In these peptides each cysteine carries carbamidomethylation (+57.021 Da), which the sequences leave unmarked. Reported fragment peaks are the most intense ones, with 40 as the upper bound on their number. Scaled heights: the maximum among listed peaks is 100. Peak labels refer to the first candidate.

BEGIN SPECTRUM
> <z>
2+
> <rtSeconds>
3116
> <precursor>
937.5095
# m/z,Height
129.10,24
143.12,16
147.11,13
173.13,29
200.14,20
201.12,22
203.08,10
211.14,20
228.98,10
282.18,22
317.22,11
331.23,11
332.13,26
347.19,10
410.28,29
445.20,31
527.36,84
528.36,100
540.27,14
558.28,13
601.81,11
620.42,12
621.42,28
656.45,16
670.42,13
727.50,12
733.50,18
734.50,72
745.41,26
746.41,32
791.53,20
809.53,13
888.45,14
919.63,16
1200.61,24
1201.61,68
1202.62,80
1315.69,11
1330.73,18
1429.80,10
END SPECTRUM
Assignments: 317.22 y3, 670.42 y6, 1330.73 y11, 1429.80 y12, 203.08 b2, 332.13 b3, 200.14 y2-H2O, 201.12 y2-NH3
First choice: MAELVNQEFK(+14.02)PLE(+14.02)VKA
Estimated probability: 0.25
Runners-up: MAELVNQE(+14.02)FKPLE(+14.02)VKA (0.05); MAELVNQEFK(+14.02)PLEVK(+14.02)A (0.05)
The peaks do not settle the modification site.
Measured neutral mass: 1873.004 Da

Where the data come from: enzyme=trypsin. Fragmentation by HCD; spectra measured on Orbitrap Exploris 480.